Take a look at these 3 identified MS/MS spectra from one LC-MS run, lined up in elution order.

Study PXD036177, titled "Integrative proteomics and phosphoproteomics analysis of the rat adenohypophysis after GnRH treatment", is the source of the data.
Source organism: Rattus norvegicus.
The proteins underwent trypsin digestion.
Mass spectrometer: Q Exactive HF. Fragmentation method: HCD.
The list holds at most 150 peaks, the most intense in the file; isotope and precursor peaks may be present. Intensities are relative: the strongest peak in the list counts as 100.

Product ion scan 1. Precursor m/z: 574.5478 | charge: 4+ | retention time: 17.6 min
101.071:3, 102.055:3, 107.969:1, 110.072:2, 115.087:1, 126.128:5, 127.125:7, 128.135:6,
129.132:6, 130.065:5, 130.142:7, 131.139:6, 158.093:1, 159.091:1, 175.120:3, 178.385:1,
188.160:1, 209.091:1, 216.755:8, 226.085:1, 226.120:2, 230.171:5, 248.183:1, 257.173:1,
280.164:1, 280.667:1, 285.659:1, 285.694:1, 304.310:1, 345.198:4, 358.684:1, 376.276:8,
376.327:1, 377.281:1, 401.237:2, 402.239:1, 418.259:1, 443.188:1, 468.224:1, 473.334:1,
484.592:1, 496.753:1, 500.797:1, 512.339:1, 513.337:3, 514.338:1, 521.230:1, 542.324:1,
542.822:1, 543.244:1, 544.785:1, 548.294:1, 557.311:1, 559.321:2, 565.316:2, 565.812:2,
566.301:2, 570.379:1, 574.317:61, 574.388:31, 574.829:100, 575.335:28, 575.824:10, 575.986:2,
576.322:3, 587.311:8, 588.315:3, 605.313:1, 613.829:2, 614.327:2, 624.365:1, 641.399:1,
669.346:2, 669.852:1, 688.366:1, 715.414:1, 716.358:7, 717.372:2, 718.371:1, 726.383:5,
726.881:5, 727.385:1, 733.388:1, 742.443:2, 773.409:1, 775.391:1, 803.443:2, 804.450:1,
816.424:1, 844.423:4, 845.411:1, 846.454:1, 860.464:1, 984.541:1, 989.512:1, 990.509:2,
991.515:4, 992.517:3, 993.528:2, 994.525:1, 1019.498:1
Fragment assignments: 376.276 = y1 +K(tmt), 513.337 = y2 +H, 257.173 = y2²⁺, 641.399 = y3 +Q, 742.443 = y4 +T, 984.541 = y6 +NQ, 613.829 = y8²⁺ +NQ, 726.383 = y10²⁺ +PQ, 484.592 = y10³⁺, 401.237 = b2 +(tmt)-GN, 587.311 = b3 +W, 716.358 = b4 +E, 844.423 = b5 +Q, 624.365 = y3-NH3, 548.294 = y7-NH3²⁺, 605.313 = y8-NH3²⁺, 669.346 = y9-NH3²⁺, 717.372 = y10-H2O²⁺, 559.321 = a3, 688.366 = a4, 816.424 = a5, 226.120 = internal QP, 468.224 = internal QPQN, 101.071 = imm Q, 102.055 = imm E, 110.072 = imm H, 159.091 = imm W, 230.171 = whole tag, 126.128 = reporter, 127.125 = reporter, 128.135 = reporter, 129.132 = reporter, 130.142 = reporter, 131.139 = reporter, 377.281 = y1 isotope, 402.239 = b2 isotope, 514.338 = y2 isotope, 588.315 = b3 isotope, 614.327 = y8²⁺ isotope, 669.852 = y9-NH3²⁺ isotope, 726.881 = y10²⁺ isotope, 727.385 = y10²⁺ 2nd isotope
Matches:
- (tmt)-GNWEQPQNQNQTQHK(tmt) (99%)
Mods: a TMT 6/10/11-plex tag on the N-terminus and a TMT 6/10/11-plex tag on K15
Share of listed intensity explained: 28%
Species: Rattus norvegicus

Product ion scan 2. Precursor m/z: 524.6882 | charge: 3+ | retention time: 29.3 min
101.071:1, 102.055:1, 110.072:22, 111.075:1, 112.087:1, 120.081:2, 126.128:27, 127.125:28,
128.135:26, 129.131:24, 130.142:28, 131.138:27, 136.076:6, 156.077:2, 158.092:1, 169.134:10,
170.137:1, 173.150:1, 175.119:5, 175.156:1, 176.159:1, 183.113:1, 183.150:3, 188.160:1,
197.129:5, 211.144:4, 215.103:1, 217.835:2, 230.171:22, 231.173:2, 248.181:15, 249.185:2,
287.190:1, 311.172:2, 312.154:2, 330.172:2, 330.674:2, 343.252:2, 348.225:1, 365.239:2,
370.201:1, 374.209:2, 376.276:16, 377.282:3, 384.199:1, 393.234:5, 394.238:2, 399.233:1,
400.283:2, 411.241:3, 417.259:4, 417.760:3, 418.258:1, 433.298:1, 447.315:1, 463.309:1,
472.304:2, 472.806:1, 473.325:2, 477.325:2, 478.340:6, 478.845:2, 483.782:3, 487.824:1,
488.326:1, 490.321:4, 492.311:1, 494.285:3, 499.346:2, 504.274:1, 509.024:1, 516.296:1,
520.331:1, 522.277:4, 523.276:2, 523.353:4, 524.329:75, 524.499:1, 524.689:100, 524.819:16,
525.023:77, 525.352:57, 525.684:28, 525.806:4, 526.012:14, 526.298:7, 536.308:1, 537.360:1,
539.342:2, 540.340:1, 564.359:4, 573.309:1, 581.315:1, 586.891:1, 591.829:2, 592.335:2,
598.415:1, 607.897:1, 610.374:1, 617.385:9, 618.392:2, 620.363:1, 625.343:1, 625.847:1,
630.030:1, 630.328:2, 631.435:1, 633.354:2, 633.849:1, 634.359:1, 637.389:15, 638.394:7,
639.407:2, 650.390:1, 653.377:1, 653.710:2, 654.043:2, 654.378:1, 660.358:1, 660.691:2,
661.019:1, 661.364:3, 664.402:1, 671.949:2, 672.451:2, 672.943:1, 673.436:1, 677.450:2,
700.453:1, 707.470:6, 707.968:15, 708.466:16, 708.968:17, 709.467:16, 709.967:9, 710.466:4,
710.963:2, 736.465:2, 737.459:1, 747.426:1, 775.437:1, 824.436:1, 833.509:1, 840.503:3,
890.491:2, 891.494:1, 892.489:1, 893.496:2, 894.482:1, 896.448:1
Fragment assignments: 376.276 = y1 +K(tmt), 463.309 = y2 +S, 520.331 = y3 +G, 617.385 = y4 +P, 487.824 = y5²⁺ +K(tmt), 537.360 = y6²⁺ +V, 586.891 = y7²⁺ +V, 287.190 = b1 +(tmt)-G, 499.346 = b3 +LV, 598.415 = b4 +V, 478.340 = b5²⁺ +K(tmt), 524.689 = precursor³⁺, 230.171 = whole tag, 126.128 = reporter, 127.125 = reporter, 128.135 = reporter, 129.131 = reporter, 130.142 = reporter, 131.138 = reporter, 231.173 = whole tag isotope, 377.282 = y1 isotope, 478.845 = b5²⁺ isotope, 488.326 = y5²⁺ isotope, 525.023 = precursor³⁺ isotope, 525.352 = precursor³⁺ 2nd isotope, 525.684 = precursor³⁺ 3rd isotope, 618.392 = y4 isotope
Matches:
- (tmt)-GLVVK(tmt)PGSK(tmt) (90%)
Mods: a TMT 6/10/11-plex tag on the N-terminus, a TMT 6/10/11-plex tag on K5 and a TMT 6/10/11-plex tag on K9
Share of listed intensity explained: 52%
Species: Rattus norvegicus

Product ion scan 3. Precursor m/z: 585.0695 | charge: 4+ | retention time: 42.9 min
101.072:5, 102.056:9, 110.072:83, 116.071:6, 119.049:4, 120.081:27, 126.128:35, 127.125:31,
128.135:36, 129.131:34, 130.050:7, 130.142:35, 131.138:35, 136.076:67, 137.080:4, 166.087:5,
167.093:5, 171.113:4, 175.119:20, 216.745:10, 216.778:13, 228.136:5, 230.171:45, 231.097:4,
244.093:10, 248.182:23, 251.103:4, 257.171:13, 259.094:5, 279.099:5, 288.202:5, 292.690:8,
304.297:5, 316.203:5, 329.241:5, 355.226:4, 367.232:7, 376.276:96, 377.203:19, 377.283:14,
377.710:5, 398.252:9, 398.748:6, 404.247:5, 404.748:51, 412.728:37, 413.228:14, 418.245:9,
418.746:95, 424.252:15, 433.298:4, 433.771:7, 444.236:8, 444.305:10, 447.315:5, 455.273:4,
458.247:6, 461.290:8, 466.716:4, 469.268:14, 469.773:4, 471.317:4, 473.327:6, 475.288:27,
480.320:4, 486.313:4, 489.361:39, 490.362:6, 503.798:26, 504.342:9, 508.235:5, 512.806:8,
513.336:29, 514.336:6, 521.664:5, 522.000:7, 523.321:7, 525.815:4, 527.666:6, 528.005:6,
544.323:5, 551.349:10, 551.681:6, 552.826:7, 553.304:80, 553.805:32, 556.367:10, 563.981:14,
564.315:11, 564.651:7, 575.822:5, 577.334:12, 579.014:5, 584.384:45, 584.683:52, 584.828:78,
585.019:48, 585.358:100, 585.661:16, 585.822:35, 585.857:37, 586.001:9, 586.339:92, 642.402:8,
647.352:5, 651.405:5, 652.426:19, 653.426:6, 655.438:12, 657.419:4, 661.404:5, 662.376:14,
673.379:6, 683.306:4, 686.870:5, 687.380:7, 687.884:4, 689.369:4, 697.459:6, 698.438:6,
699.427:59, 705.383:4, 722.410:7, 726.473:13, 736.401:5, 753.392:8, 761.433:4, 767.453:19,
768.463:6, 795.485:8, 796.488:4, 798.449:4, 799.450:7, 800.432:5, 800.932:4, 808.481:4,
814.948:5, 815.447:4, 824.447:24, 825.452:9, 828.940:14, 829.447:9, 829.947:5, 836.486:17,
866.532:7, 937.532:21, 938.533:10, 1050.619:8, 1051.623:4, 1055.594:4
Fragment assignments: 376.276 = y1 +K(tmt), 489.361 = y2 +L, 652.426 = y3 +Y, 767.453 = y4 +D, 367.232 = b1 +(tmt)-H, 480.320 = b2 +L, 551.349 = b3 +A, 377.203 = b5²⁺ +SD, 824.447 = b6 +A, 412.728 = b6²⁺, 937.532 = b7 +I, 469.268 = b7²⁺, 1050.619 = b8 +I, 525.815 = b8²⁺, 647.352 = b10²⁺ +NE, 102.056 = imm E, 110.072 = imm H, 136.076 = imm Y, 230.171 = whole tag, 126.128 = reporter, 127.125 = reporter, 128.135 = reporter, 129.131 = reporter, 130.142 = reporter, 131.138 = reporter, 137.080 = imm Y isotope, 377.283 = y1 isotope, 413.228 = b6²⁺ isotope, 469.773 = b7²⁺ isotope, 490.362 = y2 isotope, 653.426 = y3 isotope, 768.463 = y4 isotope, 825.452 = b6 isotope, 938.533 = b7 isotope, 1051.623 = b8 isotope
Matches:
- (tmt)-HLASDAIINENYDYLK(tmt) (99%)
Mods: a TMT 6/10/11-plex tag on the N-terminus and a TMT 6/10/11-plex tag on K16
Share of listed intensity explained: 34%
Species: Rattus norvegicus